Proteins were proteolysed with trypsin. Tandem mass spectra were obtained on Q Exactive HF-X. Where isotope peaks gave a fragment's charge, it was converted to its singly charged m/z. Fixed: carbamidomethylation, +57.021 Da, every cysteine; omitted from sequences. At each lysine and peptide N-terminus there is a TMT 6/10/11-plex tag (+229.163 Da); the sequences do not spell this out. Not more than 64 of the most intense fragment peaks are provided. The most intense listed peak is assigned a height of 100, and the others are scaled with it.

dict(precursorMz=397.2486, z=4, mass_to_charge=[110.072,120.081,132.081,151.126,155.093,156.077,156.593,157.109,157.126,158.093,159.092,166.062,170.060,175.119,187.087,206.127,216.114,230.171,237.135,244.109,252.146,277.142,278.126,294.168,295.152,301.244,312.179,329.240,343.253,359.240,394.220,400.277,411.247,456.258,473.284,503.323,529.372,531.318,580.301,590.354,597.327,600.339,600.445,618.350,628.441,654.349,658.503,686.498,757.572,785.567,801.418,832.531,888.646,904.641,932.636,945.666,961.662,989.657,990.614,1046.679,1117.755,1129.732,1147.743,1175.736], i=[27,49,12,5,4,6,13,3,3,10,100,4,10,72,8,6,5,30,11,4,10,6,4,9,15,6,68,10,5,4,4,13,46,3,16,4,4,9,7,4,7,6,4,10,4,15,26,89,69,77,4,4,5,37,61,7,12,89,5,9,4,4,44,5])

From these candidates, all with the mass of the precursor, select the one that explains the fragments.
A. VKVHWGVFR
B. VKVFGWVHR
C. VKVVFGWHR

Best fit: B
Matched b and y ions stand at 5 for A, 14 for B and 7 for C.

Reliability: 0.99
Annotation: 110.072 [immonium H], 120.081 [immonium F], 156.593 [y2++], 157.109 [y1-H2O], 158.093 [y1-NH3], 159.092 [immonium W], 175.119 [y1], 206.127 [y3++], 216.114 [internal GW-CO], 230.171 [tag ion], 237.135 [internal VH], 244.109 [internal GW], 294.168 [y2-H2O], 295.152 [y2-NH3], 301.244 [a1], 312.179 [y2], 329.240 [b1], 394.220 [y3-NH3], 411.247 [y3], 580.301 [y4-NH3], 597.327 [y4], 654.349 [y5], 658.503 [a2], 686.498 [b2], 757.572 [a3], 785.567 [b3], 801.418 [y6], 904.641 [a4], 932.636 [b4], 961.662 [a5], 989.657 [b5], 1147.743 [a6], 1175.736 [b6]